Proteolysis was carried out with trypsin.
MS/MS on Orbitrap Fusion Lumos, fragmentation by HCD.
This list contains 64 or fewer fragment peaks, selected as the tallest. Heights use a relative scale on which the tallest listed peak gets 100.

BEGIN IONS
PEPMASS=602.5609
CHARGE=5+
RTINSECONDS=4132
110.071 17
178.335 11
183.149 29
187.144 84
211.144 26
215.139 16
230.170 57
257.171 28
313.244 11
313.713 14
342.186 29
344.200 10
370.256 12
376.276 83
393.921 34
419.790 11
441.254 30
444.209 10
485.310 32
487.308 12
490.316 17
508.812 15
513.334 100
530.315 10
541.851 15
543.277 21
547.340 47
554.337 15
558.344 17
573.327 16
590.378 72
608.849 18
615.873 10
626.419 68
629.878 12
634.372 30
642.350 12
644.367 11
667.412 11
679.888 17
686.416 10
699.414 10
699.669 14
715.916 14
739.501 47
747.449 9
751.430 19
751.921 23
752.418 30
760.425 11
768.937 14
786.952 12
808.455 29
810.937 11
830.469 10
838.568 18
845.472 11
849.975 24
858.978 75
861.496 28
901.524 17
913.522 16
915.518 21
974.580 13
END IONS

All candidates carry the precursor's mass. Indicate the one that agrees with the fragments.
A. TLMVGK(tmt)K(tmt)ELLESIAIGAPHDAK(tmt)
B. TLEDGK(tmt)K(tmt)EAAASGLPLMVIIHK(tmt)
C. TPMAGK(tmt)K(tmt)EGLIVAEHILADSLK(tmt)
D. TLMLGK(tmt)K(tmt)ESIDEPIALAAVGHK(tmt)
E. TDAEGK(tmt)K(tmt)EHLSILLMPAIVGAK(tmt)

Answer: B, TLEDGK(tmt)K(tmt)EAAASGLPLMVIIHK(tmt).

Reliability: very high, 99%
Fragment matches: y1 +K(tmt) = 376.276; y2 +H = 513.334; y2^2+ = 257.171; y3 +I = 626.419; y3^2+ = 313.713; y4 +I = 739.501; y4^2+ = 370.256; y5 +V = 838.568; y5^2+ = 419.790; y6^2+ +M = 485.310; y7^2+ +L = 541.851; y8^2+ +P = 590.378; y8^3+ = 393.921; b2 +TL = 215.139; b7^2+ = 615.873; b9^2+ +EA = 715.916; b10^2+ +A = 751.430; b11^2+ +A = 786.952; b12^2+ +S = 830.469; b13^2+ +G = 858.978; b14^2+ +L = 915.518; b13-H2O^2+ = 849.975; a2 = 187.144; int LP-CO = 183.149; int LP = 211.144; int PLM = 342.186; int LMV = 344.200; int PLMV = 441.254; int K(tmt)E = 487.308; int DGK(tmt) = 530.315; int PLMVI = 554.337; int K(tmt)EA = 558.344; immonium H = 110.071; intact tag = 230.170